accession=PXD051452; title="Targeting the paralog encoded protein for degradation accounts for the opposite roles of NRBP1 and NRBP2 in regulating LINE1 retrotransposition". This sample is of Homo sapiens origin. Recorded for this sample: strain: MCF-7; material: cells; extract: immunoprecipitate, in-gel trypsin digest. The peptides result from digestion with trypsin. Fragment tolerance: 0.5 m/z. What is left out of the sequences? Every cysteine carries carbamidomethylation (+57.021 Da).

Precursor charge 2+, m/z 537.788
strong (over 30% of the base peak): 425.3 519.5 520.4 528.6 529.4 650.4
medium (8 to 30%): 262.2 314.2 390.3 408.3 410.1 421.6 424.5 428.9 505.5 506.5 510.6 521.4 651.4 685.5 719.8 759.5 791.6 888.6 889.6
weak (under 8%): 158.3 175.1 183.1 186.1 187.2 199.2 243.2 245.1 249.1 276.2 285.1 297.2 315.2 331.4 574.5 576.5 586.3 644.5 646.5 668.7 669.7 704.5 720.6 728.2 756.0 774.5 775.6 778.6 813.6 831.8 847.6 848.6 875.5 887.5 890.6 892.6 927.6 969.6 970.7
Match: (+26.02)-VGNQIFQSR - 80%
Labelled peaks:
- y1, 175.1
- b2, 183.1
- y2, 262.2
- b3, 297.2
- y3, 390.3
- b4-NH3, 408.3
- b4, 425.3
- b5-H2O or y4-NH3, 520.4
- prec-H2O++, 528.6
- y5, 650.4
- y5 M+1, 651.4
- b6, 685.5
- y6, 778.6
- b7, 813.6
- y7-NH3, 875.5
- y7, 892.6